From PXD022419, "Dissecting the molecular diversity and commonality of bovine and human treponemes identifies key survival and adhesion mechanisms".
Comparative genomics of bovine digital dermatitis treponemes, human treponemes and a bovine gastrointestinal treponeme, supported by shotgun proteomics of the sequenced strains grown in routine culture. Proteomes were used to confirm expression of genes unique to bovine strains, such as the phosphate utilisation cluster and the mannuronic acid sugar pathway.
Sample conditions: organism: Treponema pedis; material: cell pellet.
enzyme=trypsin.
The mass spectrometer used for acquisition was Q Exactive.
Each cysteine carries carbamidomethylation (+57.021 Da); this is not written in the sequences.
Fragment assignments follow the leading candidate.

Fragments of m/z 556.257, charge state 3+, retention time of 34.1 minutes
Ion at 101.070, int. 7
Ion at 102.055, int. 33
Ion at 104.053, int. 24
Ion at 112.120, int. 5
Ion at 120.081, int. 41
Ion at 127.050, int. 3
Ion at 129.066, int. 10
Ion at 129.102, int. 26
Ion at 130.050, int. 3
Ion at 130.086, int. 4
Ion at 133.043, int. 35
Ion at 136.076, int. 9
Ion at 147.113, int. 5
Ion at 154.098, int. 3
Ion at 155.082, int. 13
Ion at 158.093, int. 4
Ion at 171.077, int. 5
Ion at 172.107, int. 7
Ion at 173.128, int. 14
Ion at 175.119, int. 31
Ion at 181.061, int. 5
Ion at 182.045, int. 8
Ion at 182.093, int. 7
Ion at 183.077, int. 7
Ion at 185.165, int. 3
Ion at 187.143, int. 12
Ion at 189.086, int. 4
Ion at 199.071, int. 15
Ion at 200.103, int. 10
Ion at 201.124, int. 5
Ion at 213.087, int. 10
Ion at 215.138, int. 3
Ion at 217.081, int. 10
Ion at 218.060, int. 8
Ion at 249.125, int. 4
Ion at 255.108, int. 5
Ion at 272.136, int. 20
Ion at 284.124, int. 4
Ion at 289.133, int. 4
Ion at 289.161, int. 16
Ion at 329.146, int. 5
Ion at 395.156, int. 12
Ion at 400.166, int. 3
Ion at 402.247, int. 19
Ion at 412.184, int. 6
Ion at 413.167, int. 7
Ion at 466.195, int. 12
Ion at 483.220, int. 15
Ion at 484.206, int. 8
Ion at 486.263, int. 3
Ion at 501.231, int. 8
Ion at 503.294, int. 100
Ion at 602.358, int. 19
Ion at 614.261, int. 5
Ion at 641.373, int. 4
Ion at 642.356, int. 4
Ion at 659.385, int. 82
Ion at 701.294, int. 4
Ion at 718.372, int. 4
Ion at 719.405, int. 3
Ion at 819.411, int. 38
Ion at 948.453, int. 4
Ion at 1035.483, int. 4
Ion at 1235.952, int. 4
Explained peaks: 101.070: a1, 102.055: imm. E, 104.053: imm. M, 133.043: imm. C(cam), 158.093: y1-NH3, 172.107: a2, 173.128: int(VT-CO), 175.119: y1, 182.093: b2-H2O, 183.077: b2-NH3, 187.143: int(TL-CO), 189.086: int(SE-CO), 199.071: int(SE-H2O), 200.103: b2, 201.124: int(VT), 215.138: int(TL), 217.081: int(SE), 218.060: int(CG), 272.136: y2-NH3, 289.161: y2, 329.146: b3, 402.247: y3, 412.184: b4-H2O, 413.167: b4-NH3, 483.220: b5-H2O, 484.206: b5-NH3, 486.263: y4-NH3, 501.231: b5, 503.294: y4, 602.358: y5, 614.261: b6-H2O, 641.373: y6-H2O, 642.356: y6-NH3, 659.385: y6, 701.294: b7-H2O, 819.411: y7, 948.453: y8, 1035.483: y9
Peptide candidates:
  QAETAMSECGVTLNR (99%)
Calculated mass: 1665.7451 Da; Explained intensity: 74%; Backbone bonds with an ion: 12 of 14